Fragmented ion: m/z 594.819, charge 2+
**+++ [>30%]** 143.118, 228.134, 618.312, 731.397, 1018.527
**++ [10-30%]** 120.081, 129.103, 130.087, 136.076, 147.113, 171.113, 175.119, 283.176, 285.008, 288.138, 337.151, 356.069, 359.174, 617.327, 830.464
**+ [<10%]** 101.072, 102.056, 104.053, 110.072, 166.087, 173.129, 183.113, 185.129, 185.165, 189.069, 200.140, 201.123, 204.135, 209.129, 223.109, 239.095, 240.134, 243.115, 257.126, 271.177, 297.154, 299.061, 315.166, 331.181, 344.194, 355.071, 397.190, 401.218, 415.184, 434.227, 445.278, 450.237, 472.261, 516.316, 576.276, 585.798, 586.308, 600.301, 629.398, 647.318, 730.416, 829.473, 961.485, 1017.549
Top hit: AVGMVIPSTQ(+0.98)GK, very likely, 95%
Share of listed intensity explained: 59%; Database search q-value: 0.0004; Precursor neutral mass: 1187.623 Da; Order not fixed by the main ion series: A1-V2, P7-S8, T9-Q10
Fragment matches: 104.053 M immonium, 129.103 y1-H2O, 130.087 y1-NH3, 143.118 a2, 147.113 y1, 171.113 b2, 189.069 internal GM, 200.140 a3, 204.135 y2, 228.134 b3, 288.138 internal VGM, 315.166 y3-H2O, 331.181 a4, 359.174 b4, 415.184 internal PSTQ(+0.98), 434.227 y4, 586.308 parent-NH3++, 600.301 y6-H2O, 618.312 y6, 731.397 y7, 830.464 y8, 1018.527 y10

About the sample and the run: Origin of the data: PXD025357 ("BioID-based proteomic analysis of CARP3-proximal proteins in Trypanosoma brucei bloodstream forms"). Material from Trypanosoma brucei was analysed. Sample conditions: material: cells; time: bloodstream form. The proteins were cleaved with trypsin. Measured on Q Exactive. Fragment m/z values are singly charged equivalents where a charge could be assigned, and as recorded otherwise.